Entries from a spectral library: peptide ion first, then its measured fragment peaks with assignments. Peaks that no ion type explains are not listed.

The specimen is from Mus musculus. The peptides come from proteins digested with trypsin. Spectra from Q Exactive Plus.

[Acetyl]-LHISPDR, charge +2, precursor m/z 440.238
70.066	230	Imm-P
86.097	937	Imm-L/I
110.072	435	Imm-H
112.087	51	Imm-R-NH3
128.107	241	a1
158.093	37	y1-NH3
175.119	481	y1
183.113	42	int IS-H2O
201.123	107	int IS
223.155	159	int HI-CO
251.150	116	int HI
265.166	88	a2
275.150	319	b2-H2O
293.160	203	b2
362.690	173	y6²⁺
370.171	96	y3-NH3
387.198	80	y3
431.231	44	precursor-H2O²⁺
474.230	592	y4
587.314	999	y5
724.369	71	y6
Assignment confidence: 0.90

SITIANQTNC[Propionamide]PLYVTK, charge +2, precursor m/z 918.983
129.102	95	y1-H2O
147.113	128	y1
173.129	497	a2
187.144	339	int IT-CO
201.123	441	b2
215.139	304	int IT
216.098	177	int TN
248.160	644	y2
284.160	999	b3-H2O
302.171	711	b3
347.229	446	y3
374.208	125	int PLY
397.245	318	b4-H2O
510.292	348	y4
720.432	512	y6
894.478	166	y7
1109.567	439	y9
1351.667	321	y11
1422.700	482	y12
Assignment confidence: 0.90

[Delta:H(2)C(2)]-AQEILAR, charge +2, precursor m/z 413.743
70.066	447	a1
84.045	149	Imm-E-H2O
86.097	999	Imm-L/I
98.060	67	b1
101.071	148	Imm-Q
102.055	94	Imm-E
112.087	56	Imm-R-NH3
158.092	60	y1-NH3
175.119	488	y1
198.123	258	a2
226.118	296	b2
229.129	74	y2-NH3
246.156	142	y2
342.214	50	y3-NH3
355.161	78	b3
359.240	247	y3
405.227	74	precursor-NH3²⁺
472.323	240	y4
583.355	49	y5-H2O
601.365	519	y5
712.393	129	y6-NH3
Assignment confidence: 0.90